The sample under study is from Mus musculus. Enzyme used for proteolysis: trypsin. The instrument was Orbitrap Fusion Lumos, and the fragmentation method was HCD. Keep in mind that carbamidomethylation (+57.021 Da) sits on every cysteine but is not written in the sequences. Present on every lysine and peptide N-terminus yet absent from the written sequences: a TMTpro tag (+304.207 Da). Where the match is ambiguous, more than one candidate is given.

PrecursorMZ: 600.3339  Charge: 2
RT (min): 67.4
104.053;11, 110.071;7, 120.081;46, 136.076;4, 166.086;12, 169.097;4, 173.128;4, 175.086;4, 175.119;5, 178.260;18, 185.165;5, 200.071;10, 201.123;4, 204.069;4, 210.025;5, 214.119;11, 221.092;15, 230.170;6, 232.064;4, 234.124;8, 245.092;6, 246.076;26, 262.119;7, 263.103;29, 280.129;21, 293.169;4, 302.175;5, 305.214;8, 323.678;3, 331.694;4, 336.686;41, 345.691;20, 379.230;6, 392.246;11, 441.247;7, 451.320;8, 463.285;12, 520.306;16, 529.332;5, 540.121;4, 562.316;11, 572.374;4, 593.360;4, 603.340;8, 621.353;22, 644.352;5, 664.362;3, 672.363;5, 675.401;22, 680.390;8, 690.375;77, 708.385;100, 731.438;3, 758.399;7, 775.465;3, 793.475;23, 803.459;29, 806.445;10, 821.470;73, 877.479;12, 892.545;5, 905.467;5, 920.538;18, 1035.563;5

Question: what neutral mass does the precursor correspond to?
Neutral mass: 1198.653 Da; formula: (m/z − 1.00728) × 2.

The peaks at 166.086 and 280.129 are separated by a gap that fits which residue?
The residue mass of asparagine (N) is 114.043, which matches the gap of 114.043.

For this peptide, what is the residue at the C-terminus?
F, that is, phenylalanine.

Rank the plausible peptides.
SAGTSLVNF [0.99]

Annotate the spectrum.
708.385,b5
690.375,b5-H2O
821.470,b6
120.081,imm(F)
803.459,b6-H2O
263.103,y2-NH3
793.475,a6
621.353,b4
280.129,y2
920.538,b7
520.306,b3
166.086,y1
463.285,b2
392.246,b1
214.119,internal-VN
305.214,tag ion
603.340,b4-H2O
680.390,a5
262.119,y2-H2O
892.545,a7
593.360,a4
173.128,internal-SL-CO
201.123,internal-SL

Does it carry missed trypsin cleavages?
No missed cleavages.

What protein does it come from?
Apolipoprotein A-II (Apoa2, P09813), residues 78 to 86.

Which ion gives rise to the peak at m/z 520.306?
Peak m/z 520.306 -> b3: the first 3 residues (SAG), charge 1+.